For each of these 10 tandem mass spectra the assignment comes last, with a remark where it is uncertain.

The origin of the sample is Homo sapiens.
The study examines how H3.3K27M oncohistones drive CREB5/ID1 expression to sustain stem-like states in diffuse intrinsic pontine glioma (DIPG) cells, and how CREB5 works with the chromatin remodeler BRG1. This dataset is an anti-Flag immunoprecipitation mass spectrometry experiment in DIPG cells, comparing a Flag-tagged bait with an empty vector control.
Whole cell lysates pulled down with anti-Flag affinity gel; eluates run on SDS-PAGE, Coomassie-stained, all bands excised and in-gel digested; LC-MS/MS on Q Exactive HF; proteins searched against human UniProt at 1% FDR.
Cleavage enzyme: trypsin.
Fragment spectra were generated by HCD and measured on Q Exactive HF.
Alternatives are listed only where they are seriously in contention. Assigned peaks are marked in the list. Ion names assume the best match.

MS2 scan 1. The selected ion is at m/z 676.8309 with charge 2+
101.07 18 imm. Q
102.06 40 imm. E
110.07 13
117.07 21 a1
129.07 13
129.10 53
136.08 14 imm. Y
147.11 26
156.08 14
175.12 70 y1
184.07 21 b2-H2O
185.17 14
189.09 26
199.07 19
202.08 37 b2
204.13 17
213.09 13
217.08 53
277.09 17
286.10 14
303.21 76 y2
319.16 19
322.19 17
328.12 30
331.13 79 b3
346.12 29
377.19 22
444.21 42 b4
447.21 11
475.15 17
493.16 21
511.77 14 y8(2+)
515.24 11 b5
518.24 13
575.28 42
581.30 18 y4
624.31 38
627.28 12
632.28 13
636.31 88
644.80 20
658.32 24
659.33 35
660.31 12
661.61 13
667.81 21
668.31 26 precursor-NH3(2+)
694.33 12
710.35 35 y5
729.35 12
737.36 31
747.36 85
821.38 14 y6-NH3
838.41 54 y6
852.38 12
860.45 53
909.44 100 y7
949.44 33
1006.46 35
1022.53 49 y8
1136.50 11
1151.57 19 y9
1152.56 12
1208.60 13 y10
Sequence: [+57.0215]-SGELAQEYDKR
Certainty: 0.90
Formula: C56H89N17O22; Backbone bonds with an ion: 9 of 10

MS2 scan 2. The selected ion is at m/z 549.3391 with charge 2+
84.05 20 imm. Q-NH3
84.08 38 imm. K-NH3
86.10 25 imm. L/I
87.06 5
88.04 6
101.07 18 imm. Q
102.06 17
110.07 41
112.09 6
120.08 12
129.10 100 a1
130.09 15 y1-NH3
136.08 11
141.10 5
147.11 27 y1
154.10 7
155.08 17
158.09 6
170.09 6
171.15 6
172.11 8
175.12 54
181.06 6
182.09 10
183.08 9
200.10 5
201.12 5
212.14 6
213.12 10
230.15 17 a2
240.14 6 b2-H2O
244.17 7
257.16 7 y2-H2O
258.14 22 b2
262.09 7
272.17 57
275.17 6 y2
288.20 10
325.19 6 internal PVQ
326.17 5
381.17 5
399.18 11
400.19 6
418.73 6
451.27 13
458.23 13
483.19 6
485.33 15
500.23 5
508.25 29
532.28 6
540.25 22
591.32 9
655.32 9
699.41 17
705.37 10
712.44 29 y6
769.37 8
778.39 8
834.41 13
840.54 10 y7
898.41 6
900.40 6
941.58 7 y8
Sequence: [+57.0215]-VTKPVQIQK
Certainty: 0.75
Alternative assignments: anything else, 0.25

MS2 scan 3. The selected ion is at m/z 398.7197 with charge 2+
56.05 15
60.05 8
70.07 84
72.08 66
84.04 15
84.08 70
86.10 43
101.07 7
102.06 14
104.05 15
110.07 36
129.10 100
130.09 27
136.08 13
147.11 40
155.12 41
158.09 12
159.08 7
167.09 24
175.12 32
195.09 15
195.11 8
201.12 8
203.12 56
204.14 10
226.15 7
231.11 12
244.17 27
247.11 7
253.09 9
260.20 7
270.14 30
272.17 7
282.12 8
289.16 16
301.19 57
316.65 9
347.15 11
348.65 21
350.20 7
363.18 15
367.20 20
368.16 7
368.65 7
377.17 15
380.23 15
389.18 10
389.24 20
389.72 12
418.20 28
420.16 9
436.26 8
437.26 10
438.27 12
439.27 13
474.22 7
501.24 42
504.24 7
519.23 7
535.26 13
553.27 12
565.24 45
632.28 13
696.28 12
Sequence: unknown

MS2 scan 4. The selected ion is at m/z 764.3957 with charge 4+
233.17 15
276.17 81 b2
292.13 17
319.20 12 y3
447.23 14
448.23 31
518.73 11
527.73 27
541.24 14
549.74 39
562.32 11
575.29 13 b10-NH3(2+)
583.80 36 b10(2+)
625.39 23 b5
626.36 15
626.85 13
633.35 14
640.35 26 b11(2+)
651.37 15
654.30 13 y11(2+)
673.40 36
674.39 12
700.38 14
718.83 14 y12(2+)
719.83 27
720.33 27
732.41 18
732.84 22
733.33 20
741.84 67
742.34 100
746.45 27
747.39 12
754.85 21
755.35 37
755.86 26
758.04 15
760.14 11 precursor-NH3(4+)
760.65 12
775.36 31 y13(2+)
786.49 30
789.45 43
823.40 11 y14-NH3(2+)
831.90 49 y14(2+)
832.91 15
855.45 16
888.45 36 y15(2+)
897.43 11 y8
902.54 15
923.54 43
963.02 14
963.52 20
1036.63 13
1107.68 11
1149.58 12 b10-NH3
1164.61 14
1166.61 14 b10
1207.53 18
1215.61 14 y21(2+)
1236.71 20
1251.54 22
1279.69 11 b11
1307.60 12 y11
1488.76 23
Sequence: KFVIHPESNNLIIIETDH[+57.0215]NAYTEATK
Certainty: 0.30
Alternative assignments: KFVIHPESNNLIIIETD[+57.0215]HNAYTEATK, 0.05; anything else, 0.65
The doubt is over which residue is modified.

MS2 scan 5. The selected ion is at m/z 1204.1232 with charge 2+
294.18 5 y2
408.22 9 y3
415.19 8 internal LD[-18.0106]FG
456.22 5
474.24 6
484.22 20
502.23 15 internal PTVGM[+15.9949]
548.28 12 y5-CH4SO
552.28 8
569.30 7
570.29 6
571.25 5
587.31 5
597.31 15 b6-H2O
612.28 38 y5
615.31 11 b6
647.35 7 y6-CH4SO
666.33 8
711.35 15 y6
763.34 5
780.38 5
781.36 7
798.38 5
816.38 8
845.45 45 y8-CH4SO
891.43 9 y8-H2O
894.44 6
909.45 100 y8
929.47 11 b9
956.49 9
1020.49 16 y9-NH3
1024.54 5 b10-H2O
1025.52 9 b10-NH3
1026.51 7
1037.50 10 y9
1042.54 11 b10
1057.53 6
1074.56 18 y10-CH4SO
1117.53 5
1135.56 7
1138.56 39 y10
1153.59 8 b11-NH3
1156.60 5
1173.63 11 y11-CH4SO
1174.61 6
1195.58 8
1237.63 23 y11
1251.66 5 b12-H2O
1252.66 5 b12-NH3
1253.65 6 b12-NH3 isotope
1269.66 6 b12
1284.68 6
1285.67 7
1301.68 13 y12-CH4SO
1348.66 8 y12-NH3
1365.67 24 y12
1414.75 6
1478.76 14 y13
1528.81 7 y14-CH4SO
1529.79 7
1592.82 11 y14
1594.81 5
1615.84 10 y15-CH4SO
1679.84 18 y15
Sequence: LLD[-18.0106]FGSLSNLQVTQPTVGM[+15.9949]NFK
Certainty: 0.60
Alternative assignments: LLDFGS[-18.0106]LSNLQVTQPTVGM[+15.9949]NFK, 0.25; anything else, 0.15
The doubt is over which residue is modified.

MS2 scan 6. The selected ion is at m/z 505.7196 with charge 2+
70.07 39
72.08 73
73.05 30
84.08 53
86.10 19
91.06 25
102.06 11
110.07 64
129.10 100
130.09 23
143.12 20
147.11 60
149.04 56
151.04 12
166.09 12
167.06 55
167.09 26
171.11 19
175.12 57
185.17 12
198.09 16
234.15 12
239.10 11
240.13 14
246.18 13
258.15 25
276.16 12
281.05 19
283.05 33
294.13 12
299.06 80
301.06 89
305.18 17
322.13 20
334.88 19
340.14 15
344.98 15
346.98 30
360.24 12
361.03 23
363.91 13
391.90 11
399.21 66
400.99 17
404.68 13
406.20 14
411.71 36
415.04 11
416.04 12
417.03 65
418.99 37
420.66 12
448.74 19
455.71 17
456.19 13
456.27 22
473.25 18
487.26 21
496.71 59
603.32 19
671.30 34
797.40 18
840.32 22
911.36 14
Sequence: unknown

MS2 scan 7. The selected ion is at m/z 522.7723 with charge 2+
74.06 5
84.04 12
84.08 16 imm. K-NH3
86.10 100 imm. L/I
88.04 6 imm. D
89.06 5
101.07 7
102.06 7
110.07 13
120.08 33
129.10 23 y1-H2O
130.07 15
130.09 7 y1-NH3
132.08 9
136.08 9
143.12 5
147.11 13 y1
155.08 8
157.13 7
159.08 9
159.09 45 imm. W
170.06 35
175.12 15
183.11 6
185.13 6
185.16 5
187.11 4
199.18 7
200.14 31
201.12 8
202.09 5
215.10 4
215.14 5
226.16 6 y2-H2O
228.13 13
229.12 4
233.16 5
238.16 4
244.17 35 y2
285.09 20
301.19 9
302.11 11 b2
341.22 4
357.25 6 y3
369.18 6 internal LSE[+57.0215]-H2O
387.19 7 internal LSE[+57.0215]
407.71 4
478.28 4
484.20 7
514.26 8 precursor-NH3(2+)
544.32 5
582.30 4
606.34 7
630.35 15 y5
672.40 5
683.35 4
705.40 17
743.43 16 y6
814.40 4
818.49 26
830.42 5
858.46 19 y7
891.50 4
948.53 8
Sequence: WDLSE[+57.0215]LPK
Certainty: 0.75
Alternative assignments: anything else, 0.25

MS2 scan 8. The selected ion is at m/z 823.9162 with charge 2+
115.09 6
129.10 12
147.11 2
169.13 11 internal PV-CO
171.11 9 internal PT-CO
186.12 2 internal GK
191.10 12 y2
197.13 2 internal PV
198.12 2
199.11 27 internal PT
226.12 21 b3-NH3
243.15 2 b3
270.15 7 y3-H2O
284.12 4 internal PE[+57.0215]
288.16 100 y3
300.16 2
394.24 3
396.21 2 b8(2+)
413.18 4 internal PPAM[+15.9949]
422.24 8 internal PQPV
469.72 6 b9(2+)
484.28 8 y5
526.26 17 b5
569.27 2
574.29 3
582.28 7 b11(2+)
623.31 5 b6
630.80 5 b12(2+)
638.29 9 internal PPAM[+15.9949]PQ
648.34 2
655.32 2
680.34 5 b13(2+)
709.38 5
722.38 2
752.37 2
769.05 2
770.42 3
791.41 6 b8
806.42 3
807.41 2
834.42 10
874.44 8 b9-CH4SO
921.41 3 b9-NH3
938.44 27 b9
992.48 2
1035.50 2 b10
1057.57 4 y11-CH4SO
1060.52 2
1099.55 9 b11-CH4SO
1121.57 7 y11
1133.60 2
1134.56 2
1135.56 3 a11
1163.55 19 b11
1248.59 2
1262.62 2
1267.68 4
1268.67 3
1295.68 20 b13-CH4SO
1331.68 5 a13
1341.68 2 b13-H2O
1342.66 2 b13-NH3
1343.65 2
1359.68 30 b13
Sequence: GGKPE[+57.0215]PPAM[+15.9949]PQPVPTA
Certainty: 0.65
Alternative assignments: GGK[+57.0215]PEPPAM[+15.9949]PQPVPTA, 0.05; anything else, 0.30
The doubt is over which residue is modified.

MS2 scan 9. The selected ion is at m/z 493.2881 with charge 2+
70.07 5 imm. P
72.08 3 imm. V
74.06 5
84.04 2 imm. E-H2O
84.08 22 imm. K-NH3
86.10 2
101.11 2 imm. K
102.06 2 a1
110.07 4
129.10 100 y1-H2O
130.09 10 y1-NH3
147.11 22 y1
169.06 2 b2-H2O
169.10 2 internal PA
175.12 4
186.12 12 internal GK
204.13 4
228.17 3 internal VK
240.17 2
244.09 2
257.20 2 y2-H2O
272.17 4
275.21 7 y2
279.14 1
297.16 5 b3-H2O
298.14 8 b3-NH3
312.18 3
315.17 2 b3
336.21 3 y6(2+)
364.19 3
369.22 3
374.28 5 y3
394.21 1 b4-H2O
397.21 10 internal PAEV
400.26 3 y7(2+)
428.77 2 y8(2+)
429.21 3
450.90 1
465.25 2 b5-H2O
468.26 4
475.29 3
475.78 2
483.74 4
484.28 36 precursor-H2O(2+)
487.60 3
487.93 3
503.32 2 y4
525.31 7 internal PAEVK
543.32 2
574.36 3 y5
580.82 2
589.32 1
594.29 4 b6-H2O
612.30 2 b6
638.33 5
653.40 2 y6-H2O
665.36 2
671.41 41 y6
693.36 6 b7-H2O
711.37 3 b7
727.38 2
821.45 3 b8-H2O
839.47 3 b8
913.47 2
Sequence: EGKPAEVKK
Certainty: 0.99
Formula: C43H76N12O14; Backbone bonds with an ion: 8 of 8

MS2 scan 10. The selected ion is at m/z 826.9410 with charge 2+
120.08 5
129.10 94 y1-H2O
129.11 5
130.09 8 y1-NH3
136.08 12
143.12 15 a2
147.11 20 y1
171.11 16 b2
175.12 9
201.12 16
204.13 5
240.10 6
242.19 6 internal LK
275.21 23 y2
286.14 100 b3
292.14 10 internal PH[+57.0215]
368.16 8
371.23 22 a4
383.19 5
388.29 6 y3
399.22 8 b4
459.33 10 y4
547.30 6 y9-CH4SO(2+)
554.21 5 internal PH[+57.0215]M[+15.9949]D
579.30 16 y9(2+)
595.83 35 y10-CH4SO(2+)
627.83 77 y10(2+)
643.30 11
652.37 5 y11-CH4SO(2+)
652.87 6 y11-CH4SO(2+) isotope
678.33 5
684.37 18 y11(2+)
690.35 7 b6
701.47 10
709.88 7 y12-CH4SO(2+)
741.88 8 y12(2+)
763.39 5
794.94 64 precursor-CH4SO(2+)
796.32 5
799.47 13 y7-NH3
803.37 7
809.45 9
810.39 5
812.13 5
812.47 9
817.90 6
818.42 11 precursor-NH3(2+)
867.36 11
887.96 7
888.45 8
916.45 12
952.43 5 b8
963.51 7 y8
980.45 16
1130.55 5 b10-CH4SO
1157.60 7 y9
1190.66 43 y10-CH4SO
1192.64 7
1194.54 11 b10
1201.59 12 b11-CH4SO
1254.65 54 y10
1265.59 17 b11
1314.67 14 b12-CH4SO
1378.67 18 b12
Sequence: AVDIPH[+57.0215]M[+15.9949]DIEALKK
Certainty: 0.90
Formula: C72H121N19O23S; Backbone bonds with an ion: 10 of 13